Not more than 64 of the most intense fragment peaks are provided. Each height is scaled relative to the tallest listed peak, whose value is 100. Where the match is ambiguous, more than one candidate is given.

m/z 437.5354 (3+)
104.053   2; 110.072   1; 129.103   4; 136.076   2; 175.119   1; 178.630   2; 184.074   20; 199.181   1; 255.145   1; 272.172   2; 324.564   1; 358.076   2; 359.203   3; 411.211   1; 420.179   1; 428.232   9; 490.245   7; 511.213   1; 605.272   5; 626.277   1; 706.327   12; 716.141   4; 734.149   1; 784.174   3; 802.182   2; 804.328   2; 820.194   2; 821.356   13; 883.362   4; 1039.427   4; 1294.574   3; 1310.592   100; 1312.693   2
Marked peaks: 104.053 imm. M, 136.076 imm. Y, 175.119 y1, 255.145 y2-NH3, 272.172 y2, 359.203 y3, 411.211 b3-NH3, 428.232 b3, 490.245 y4, 511.213 b8-H2O^2+, 605.272 y5, 706.327 b5, 804.328 b6-NH3, 821.356 b6, 883.362 y7, 1039.427 b8, 1310.592 prec
What it could be:
#1 RRDYDDMSPR 0.99
Modified residues: none
Elemental formula: C52H83N19O19S
Matched intensity: 76%
Backbone bonds with an ion: 6 of 9
Protein match: Heterogeneous nuclear ribonucleoprotein K (HNRNPK, P61978)
Location: 277-286

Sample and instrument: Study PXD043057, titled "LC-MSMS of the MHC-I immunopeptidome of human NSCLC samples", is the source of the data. Sample from Homo sapiens. Conditions of this sample: material: lung tumor tissue; clinical group: non-small cell lung carcinoma; extract: MHC class I immunoprecipitation (W6/32), eluted peptides. The peptides were not produced by a protease digestion step. MS used: orbitrap.